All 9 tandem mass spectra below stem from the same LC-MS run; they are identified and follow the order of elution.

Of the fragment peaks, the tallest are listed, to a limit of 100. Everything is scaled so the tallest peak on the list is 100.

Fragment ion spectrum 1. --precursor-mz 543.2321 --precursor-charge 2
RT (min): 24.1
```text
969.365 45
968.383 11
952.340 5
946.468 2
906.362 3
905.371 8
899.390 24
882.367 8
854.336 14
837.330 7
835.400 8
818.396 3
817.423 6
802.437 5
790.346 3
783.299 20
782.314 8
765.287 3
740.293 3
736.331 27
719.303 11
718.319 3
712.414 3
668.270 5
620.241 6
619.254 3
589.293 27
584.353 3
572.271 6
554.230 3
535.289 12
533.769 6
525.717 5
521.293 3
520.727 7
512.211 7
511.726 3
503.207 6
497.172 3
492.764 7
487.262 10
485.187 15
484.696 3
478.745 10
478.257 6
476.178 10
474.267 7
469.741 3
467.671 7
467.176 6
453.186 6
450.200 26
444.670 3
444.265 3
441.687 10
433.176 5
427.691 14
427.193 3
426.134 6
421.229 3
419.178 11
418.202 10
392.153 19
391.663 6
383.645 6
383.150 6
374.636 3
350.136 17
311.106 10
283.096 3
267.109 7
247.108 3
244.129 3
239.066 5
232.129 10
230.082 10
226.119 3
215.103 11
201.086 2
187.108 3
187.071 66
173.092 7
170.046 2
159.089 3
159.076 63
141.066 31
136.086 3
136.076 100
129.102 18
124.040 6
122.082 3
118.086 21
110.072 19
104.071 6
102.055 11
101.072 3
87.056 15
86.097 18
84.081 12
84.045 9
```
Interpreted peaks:
136.076: Imm-Y
187.071: b2+
159.076: a2+
736.331: y6+
589.293: y5+
450.200: y7++
899.390: y7+
118.086: y1+
350.136: b3+
87.056: Imm-N
854.336: b7+
84.081: Imm-K-NH3
102.055: Imm-E
719.303: y6-NH3+
215.103: y2-NH3+
968.383: b8+
476.178: b8-NH3++
232.129: y2+
311.106: int YM(ox)
418.202: y7-CH4SO++
441.687: y7-NH3++
84.045: Imm-E-H2O
882.367: y7-NH3+
835.400: y7-CH4SO+
474.267: y4+
426.134: int YM(ox)D
572.271: y5-NH3+
433.176: b4-CH4SO+
497.172: b4+
484.696: b8++
718.319: y6-H2O+
244.129: int DK
740.293: b6+
554.230: int YM(ox)DK
Hits:
  GEYM(ox)DKNNV	0.99
PTMs: oxidation on M4
Monoisotopic mass: 1084.4495 Da
From protein: Single-stranded DNA-binding protein, mitochondrial (SSBP1, Q04837)

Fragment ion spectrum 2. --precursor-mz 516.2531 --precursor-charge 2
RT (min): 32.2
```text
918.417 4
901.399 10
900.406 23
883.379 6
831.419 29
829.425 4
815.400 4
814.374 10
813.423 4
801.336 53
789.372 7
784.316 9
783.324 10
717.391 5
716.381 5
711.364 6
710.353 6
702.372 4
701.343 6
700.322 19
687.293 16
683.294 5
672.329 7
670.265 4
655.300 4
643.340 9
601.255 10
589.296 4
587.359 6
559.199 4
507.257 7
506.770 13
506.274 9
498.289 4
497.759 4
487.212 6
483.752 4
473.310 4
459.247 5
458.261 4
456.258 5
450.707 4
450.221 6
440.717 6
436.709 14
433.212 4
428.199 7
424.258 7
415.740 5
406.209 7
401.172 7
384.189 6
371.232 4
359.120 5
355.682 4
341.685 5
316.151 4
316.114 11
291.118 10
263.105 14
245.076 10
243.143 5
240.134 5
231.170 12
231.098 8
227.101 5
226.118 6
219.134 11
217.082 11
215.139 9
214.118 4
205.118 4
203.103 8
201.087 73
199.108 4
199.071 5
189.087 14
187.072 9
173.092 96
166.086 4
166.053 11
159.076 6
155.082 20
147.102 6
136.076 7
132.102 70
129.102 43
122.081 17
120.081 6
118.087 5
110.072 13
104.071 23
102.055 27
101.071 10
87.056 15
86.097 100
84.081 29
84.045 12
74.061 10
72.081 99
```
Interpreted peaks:
86.097: Imm-L/I
72.081: Imm-V
173.092: a2+
201.087: b2+
132.102: y1+
801.336: b7+
84.081: Imm-K-NH3
831.419: y7+
102.055: Imm-E
900.406: b8+
687.293: b6+
87.056: Imm-N
84.045: Imm-E-H2O
231.170: y2+
217.082: int ED-CO
316.114: b3+
783.324: b7-H2O+
245.076: int ED
784.316: b7-NH3+
401.172: b7++
883.379: b8-NH3+
487.212: int DENK
243.143: int NK
456.258: int NKNV
359.120: int DEN
473.310: y4+
450.707: b8++
559.199: b5+
670.265: b6-NH3+
214.118: int NV
Hits:
  AEDENKNVL	0.99
PTMs: none
Monoisotopic mass: 1030.4931 Da
From protein: Zinc finger and BTB domain-containing protein 44 (ZBTB44, Q8NCP5)

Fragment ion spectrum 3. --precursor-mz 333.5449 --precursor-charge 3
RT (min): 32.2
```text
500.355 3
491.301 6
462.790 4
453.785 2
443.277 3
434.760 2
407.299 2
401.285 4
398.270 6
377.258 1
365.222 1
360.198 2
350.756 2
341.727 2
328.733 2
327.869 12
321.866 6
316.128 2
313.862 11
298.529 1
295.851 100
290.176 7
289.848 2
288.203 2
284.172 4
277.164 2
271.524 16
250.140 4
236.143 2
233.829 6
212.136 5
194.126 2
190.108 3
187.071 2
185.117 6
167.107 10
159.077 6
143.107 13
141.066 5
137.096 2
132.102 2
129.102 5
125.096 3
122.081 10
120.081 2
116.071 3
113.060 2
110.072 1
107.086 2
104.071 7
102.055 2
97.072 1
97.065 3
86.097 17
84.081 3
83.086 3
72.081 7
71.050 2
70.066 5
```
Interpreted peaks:
86.097: Imm-L/I
271.524: y6+++
327.869: prec-NH3+++
72.081: Imm-V
398.270: y6-NH3++
159.077: a2+
250.140: b4++
401.285: y3+
462.790: y7-NH3++
500.355: y4+
132.102: y1+
102.055: Imm-E
187.071: b2+
288.203: y2+
328.733: y5++
Hits:
  GERRVIRL	0.99
PTMs: none
Monoisotopic mass: 997.6145 Da
From protein: Docking protein 3 (DOK3, Q7L591)

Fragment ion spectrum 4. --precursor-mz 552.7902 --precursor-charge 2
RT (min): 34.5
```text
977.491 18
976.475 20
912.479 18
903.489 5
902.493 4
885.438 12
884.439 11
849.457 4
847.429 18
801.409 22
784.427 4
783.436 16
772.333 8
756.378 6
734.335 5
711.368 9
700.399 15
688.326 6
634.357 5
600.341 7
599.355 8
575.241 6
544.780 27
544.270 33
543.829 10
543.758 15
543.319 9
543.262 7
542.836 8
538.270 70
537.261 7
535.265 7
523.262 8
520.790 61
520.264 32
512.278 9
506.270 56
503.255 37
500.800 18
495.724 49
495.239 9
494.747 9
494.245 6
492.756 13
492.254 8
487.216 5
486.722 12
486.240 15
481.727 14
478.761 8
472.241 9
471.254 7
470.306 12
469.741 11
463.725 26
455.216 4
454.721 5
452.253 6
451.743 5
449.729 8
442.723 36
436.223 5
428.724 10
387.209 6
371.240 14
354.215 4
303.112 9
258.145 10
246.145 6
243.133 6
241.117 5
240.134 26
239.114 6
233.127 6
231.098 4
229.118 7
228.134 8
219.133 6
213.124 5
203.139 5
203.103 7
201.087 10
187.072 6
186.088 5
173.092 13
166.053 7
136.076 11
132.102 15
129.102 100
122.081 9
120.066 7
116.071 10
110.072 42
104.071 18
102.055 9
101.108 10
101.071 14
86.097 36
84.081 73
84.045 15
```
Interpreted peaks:
84.081: Imm-K-NH3
520.790: prec-CH4SO++
544.270: prec-NH3++
240.134: b2-H2O+
976.475: y8+
912.479: y8-CH4SO+
847.429: y7+
783.436: y7-CH4SO+
84.045: Imm-E-H2O
700.399: y6+
371.240: y3+
470.306: y4+
258.145: b2+
101.108: a1+
102.055: Imm-E
599.355: y5+
494.245: b8++
734.335: b6+
241.117: b2-NH3+
354.215: y3-NH3+
Hits:
  KEM(ox)TEVPRV	0.90
PTMs: oxidation on M3
Monoisotopic mass: 1103.5645 Da
From protein: Activating signal cointegrator 1 complex subunit 3 (ASCC3, Q8N3C0)

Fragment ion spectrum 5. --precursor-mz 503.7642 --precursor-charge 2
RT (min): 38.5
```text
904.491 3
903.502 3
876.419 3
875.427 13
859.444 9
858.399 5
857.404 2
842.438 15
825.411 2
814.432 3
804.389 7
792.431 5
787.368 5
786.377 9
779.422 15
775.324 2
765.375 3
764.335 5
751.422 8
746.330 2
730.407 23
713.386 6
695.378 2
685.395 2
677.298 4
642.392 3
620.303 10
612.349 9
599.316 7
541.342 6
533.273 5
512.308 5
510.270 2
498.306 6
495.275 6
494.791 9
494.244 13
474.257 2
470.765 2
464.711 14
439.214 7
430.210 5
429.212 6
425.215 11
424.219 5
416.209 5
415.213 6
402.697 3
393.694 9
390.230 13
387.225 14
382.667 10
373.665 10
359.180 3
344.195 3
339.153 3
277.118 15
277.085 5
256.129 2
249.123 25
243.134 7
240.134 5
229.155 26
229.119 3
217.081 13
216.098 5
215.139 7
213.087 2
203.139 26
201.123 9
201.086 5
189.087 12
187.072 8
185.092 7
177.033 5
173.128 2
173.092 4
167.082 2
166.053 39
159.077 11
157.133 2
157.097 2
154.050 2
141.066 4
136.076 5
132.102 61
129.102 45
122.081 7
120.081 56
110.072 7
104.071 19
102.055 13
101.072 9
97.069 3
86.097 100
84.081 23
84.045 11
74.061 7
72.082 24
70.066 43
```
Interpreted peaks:
86.097: Imm-L/I
132.102: y1+
120.081: Imm-F
70.066: Imm-P
203.139: y2+
249.123: a2+
730.407: y7+
84.081: Imm-K-NH3
277.118: b2+
387.225: y4+
102.055: Imm-E
875.427: b8+
84.045: Imm-E-H2O
159.077: int SA
620.303: b5+
859.444: y8+
786.377: b7-H2O+
101.072: Imm-Q
393.694: b7-H2O++
804.389: b7+
185.092: int SP
429.212: b8-H2O++
713.386: y7-NH3+
533.273: b4+
787.368: b7-NH3+
858.399: b8-NH3+
216.098: int QS
141.066: int SA-H2O
402.697: b7++
344.195: int KQS
359.180: b6++
256.129: int PSA
157.097: int SP-CO
474.257: y5+
167.082: int SP-H2O
Hits:
  FEKQSPSAL	0.99
PTMs: none
Monoisotopic mass: 1005.5131 Da
From protein: NBAS subunit of NRZ tethering complex (NBAS, A2RRP1)

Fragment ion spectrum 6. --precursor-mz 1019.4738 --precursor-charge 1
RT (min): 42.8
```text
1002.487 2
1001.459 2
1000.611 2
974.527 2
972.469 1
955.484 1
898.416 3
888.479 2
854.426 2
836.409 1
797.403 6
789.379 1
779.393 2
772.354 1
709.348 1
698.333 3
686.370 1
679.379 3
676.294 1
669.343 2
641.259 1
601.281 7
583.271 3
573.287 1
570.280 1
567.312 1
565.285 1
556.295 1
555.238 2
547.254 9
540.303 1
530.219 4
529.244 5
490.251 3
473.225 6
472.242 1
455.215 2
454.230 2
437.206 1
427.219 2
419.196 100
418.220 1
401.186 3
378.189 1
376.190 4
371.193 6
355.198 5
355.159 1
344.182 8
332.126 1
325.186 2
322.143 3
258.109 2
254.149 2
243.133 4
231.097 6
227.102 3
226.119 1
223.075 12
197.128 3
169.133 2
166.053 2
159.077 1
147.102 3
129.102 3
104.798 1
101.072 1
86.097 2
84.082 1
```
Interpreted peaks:
419.196: y4+
223.075: y2+
547.254: y5+
344.182: b3+
601.281: b5+
473.225: b4+
231.097: b2+
371.193: int LEQ
797.403: b7+
355.198: y4-CH4SO+
243.133: int EL
698.333: b6+
197.128: int PV
322.143: y3+
583.271: b5-H2O+
401.186: y4-H2O+
854.426: b8+
166.053: y1+
325.186: int QPV
169.133: int PV-CO
1001.459: prec-H2O+
254.149: int PVG
455.215: b4-H2O+
779.393: b7-H2O+
258.109: int EQ
454.230: int EQPV
86.097: Imm-L/I
226.119: int QP
789.379: y7+
836.409: b8-H2O+
676.294: y6+
772.354: y7-NH3+
573.287: a5+
355.159: int EQP
159.077: y2-CH4SO+
101.072: Imm-Q
Hits:
  TELEQPVGM(ox)	0.99
PTMs: oxidation on M9
Monoisotopic mass: 1018.4641 Da
From protein: Protein SON (SON, P18583)

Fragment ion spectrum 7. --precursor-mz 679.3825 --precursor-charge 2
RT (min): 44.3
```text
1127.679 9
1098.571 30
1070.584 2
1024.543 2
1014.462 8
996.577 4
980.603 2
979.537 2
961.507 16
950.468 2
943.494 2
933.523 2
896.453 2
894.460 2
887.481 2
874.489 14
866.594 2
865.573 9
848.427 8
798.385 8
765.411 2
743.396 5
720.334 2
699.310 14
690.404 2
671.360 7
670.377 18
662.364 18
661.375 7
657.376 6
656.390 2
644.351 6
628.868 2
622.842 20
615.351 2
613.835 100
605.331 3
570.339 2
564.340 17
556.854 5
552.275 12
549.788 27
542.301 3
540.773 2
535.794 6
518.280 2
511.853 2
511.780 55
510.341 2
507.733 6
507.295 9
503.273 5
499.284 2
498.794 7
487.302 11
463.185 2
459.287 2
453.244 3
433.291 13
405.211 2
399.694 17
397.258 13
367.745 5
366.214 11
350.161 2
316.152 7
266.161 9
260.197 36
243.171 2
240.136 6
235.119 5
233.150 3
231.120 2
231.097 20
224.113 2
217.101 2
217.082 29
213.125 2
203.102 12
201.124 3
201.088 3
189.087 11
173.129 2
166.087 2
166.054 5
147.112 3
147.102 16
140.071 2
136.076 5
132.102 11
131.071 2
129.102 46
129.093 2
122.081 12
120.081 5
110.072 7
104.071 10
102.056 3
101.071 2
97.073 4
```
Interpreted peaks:
613.835: b10++
260.197: y2+
1098.571: b9+
549.788: b9++
231.097: b2+
670.377: prec-H2O++
564.340: y9++
961.507: b8+
397.258: y3+
433.291: y7++
203.102: a2+
132.102: y1+
266.161: int HK
1127.679: y9+
865.573: y7+
848.427: b7+
110.072: Imm-H
120.081: Imm-F
102.056: Imm-E
943.494: b8-H2O+
980.603: y8+
933.523: a8+
243.171: y2-NH3+
510.341: y4+
720.334: b6+
463.185: int EFDA
Hits:
  TEFDARKLHKL	0.99
PTMs: none
Monoisotopic mass: 1356.7514 Da

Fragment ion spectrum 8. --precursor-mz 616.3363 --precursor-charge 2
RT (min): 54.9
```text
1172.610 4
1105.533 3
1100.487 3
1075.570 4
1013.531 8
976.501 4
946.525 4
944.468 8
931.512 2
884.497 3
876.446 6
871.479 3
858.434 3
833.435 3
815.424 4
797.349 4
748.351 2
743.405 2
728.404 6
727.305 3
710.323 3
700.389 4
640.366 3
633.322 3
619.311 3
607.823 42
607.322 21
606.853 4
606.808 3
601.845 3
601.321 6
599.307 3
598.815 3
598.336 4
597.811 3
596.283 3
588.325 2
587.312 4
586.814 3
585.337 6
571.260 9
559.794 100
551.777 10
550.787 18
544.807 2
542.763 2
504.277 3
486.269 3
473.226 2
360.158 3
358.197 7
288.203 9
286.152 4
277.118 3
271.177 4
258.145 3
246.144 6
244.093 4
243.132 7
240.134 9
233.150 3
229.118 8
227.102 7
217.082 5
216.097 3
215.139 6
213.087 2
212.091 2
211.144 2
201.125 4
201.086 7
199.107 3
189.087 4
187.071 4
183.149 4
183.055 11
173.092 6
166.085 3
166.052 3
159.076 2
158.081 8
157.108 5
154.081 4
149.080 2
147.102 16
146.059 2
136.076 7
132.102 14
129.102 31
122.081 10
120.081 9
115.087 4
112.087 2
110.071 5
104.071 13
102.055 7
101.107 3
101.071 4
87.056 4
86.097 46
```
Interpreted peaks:
86.097: Imm-L/I
607.823: prec-NH3++
550.787: b9++
132.102: y1+
288.203: y2+
944.468: b8+
102.055: Imm-E
946.525: y8+
286.152: b2+
271.177: y2-NH3+
1075.570: y9+
815.424: b7+
486.269: b4+
833.435: y7+
504.277: y4+
112.087: Imm-R-NH3
Hits:
  RELSEISERL	0.99
PTMs: none
Monoisotopic mass: 1230.6568 Da
From protein: Kanadaptin (SLC4A1AP, Q9BWU0)
Likely interfering peptide: KEFEVKDPEL [z=2] - b2+ 258.145, y3+ 358.197, y4+ 473.226, y5+ 601.321, b5+ 633.322, y6+ 700.389, b7+ 876.446, y8+ 976.501, y9+ 1105.533

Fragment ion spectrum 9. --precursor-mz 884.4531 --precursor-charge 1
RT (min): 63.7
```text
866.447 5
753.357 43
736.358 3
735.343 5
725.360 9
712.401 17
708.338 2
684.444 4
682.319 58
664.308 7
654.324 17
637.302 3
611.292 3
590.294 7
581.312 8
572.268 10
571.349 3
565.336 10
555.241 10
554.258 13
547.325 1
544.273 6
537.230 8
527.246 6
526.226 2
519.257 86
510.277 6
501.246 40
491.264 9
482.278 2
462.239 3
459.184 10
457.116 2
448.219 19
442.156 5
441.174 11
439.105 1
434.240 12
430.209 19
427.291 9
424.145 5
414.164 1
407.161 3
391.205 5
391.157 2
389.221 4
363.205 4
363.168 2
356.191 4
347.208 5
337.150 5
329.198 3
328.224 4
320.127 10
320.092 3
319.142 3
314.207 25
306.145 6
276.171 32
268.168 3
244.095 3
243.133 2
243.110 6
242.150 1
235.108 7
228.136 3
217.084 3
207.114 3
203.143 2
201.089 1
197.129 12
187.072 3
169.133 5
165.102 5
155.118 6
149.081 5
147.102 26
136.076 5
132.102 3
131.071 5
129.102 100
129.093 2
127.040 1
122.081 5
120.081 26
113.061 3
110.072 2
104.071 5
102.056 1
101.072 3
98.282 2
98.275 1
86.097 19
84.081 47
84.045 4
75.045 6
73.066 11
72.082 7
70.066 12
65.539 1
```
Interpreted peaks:
519.257: b5+
682.319: b6+
84.081: Imm-K-NH3
753.357: b7+
501.246: b5-H2O+
120.081: Imm-F
430.209: b4-H2O+
448.219: b4+
86.097: Imm-L/I
712.401: y6+
654.324: a6+
434.240: int KAYA
320.127: b3+
565.336: y5+
491.264: a5+
725.360: a7+
664.308: b6-H2O+
306.145: int AYA
136.076: Imm-Y
735.343: b7-H2O+
347.208: int FKA
866.447: prec-H2O+
363.205: int KAY
132.102: y1+
203.143: y2+
Hits:
  GDFKAYAL	0.99
PTMs: none
Monoisotopic mass: 883.4440 Da

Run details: The specimen is from Homo sapiens. Conditions of this sample: strain: HMy2.C1R transfected with HLA-B*40:02; material: B lymphoblastoid cells; extract: HLA class I-bound peptides (W6/32 immunoaffinity, acid elution). No protease was added before measurement. Note that the data were acquired on Q Exactive with HCD fragmentation.